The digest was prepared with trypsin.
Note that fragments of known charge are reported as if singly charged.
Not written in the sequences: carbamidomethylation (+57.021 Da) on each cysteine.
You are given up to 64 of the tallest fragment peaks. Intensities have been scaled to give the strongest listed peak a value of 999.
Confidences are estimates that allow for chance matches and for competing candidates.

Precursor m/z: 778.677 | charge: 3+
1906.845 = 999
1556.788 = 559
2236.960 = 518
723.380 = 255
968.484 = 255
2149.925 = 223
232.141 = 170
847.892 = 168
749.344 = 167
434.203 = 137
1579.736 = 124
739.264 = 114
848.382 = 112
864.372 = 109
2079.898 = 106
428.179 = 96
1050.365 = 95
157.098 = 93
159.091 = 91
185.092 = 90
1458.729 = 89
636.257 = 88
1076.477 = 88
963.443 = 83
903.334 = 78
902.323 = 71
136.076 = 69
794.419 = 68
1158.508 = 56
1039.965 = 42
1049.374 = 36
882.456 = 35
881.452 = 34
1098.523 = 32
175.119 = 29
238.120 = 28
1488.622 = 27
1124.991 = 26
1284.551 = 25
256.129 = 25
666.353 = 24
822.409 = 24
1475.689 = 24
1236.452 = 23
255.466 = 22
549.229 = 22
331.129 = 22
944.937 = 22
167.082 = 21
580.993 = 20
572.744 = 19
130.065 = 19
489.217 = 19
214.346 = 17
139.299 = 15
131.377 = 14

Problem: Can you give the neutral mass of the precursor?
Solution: Result 2333.009 Da; calc: (m/z − 1.00728) × 3.

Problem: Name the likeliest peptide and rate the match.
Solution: PSAGDPDDRMESIVDISDSDGR
Probability correct: 0.99
Alternative assignments: nothing close

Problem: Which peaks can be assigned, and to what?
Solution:
mz,ion
157.098,a2
167.082,b2-H2O
175.119,y1
185.092,b2
232.141,y2
238.120,b3-H2O
256.129,b3
428.179,b5
434.203,y4
549.229,y5
636.257,y6
749.344,y7
847.892,y15²⁺
864.372,y8
944.937,y17-H2O²⁺
963.443,y9
1039.965,y19²⁺
1579.736,y14
1906.845,y17
2149.925,y20
2236.960,y21

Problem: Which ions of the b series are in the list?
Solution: b2, b3 and b5.

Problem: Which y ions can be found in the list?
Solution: y1, y2, y4, y5, y6, y7, y8, y9, y14, y15, y17, y19, y20 and y21.